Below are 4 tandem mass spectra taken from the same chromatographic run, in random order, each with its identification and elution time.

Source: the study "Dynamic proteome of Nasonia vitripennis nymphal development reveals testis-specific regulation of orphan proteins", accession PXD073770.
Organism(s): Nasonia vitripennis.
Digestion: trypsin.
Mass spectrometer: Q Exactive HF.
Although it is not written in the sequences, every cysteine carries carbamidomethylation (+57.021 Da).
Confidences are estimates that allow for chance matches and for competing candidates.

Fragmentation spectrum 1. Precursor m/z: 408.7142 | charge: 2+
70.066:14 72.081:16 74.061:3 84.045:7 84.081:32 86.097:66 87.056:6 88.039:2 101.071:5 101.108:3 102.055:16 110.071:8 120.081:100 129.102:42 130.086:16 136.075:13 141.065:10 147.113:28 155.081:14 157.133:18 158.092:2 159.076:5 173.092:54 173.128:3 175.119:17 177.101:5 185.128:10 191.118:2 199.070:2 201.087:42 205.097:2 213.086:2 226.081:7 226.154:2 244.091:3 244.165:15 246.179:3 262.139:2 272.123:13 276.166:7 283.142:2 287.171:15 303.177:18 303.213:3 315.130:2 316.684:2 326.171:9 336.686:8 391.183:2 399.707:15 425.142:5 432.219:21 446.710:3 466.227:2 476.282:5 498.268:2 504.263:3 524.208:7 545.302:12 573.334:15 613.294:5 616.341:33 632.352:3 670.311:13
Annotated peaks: 175.119 -> y1 +R, 303.177 -> y2 +Q, 432.219 -> y3 +E, 545.302 -> y4 +I, 616.341 -> y5 +A, 201.087 -> b2 +AE, 272.123 -> b3 +A, 158.092 -> y1-NH3, 173.092 -> a2, 399.707 -> precursor-H2O²⁺, 84.045 -> immonium E-H2O, 86.097 -> immonium L/I, 101.071 -> immonium Q, 102.055 -> immonium E
Proposed peptide: AEAIEQR (confidence 0.98)
RT: 12.0 min

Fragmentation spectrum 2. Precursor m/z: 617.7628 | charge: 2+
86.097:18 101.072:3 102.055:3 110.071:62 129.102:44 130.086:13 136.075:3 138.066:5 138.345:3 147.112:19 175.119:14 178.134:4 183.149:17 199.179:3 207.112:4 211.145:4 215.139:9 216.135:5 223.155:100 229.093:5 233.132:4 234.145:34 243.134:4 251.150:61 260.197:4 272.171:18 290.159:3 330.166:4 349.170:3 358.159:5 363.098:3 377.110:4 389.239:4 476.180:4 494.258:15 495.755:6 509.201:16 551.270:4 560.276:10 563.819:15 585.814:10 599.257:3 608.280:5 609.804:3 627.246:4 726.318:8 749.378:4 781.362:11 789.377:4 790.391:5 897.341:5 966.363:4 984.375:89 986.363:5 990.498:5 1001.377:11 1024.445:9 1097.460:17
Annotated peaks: 147.112 -> y1 +K, 234.145 -> y2 +S, 349.170 -> y3 +D, 509.201 -> y4 +C, 897.341 -> y7 +CEV, 984.375 -> y8 +S, 1097.460 -> y9 +I, 251.150 -> b2 +HI, 726.318 -> b6, 1001.377 -> b8 +CD, 129.102 -> y1-H2O, 130.086 -> y1-NH3, 216.135 -> y2-H2O, 966.363 -> y8-H2O, 223.155 -> a2, 363.098 -> CDS internal, 377.110 -> SCE internal, 476.180 -> SCEV internal, 86.097 -> immonium L/I, 102.055 -> immonium E, 110.071 -> immonium H
Proposed peptide: HISCEVCDSK (confidence 0.99)
RT: 13.4 min

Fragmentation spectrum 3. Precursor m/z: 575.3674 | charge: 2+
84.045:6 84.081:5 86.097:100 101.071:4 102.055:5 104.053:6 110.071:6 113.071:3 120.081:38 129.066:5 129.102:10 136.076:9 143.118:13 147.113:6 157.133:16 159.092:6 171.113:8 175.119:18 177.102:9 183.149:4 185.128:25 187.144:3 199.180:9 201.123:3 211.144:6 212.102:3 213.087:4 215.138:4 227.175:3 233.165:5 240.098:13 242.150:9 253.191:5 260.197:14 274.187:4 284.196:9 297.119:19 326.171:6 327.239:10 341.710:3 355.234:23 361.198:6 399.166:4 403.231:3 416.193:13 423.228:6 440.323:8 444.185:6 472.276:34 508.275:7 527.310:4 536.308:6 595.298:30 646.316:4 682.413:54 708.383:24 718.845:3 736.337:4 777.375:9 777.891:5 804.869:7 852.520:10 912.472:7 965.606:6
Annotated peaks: 147.113 -> y1 +K, 260.197 -> y2 +I, 472.276 -> y4 +PD, 682.413 -> y6 +PL, 341.710 -> y6²⁺, 852.520 -> y8 +GI, 965.606 -> y9 +L, 185.128 -> b2 +LA, 355.234 -> b4 +LG, 129.102 -> y1-H2O, 157.133 -> a2, 327.239 -> a4, 143.118 -> LG-CO internal, 171.113 -> LG internal, 183.149 -> IP-CO internal, 211.144 -> IP internal, 213.087 -> PD internal, 242.150 -> ALG internal, 284.196 -> LGI internal, 326.171 -> LPD internal, 536.308 -> PLPDI internal, 84.081 -> immonium K-NH3, 86.097 -> immonium L/I
Proposed peptide: LALGIPLPDIK (confidence 0.99)
RT: 82.3 min

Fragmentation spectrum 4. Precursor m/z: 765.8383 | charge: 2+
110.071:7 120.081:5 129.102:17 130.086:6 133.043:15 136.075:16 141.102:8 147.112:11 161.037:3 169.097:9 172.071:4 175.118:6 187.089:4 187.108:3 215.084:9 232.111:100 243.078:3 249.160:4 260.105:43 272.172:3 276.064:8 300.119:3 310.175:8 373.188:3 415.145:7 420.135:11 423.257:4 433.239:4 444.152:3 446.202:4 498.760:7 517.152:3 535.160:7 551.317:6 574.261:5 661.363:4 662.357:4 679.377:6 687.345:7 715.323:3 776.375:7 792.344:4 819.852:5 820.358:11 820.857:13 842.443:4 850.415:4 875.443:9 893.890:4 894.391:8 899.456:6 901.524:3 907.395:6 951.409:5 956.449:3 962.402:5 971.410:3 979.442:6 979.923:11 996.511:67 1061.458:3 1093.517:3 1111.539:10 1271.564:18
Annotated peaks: 147.112 -> y1 +K, 310.175 -> y2 +Y, 423.257 -> y3 +L, 551.317 -> y4 +Q, 679.377 -> y5 +Q, 842.443 -> y6 +Y, 899.456 -> y7 +G, 996.511 -> y8 +P, 498.760 -> y8²⁺, 1111.539 -> y9 +D, 1271.564 -> y10 +C, 260.105 -> b2 +CV, 420.135 -> b3 +C, 535.160 -> b4 +D, 129.102 -> y1-H2O, 130.086 -> y1-NH3, 1093.517 -> y9-H2O, 517.152 -> b4-H2O, 133.043 -> a1, 232.111 -> a2, 276.064 -> CD internal, 446.202 -> PGYQ internal, 574.261 -> PGYQQ internal, 687.345 -> PGYQQL internal, 136.075 -> immonium Y
Proposed peptide: CVCDPGYQQLYK (confidence 0.99)
Probably co-isolated: SKSDTSTAEPSDDVVDDISQAK (3+, m/z 765.69): 433.239 -> y4, 776.375 -> y7, 875.443 -> y8, 907.395 -> b9
RT: 44.9 min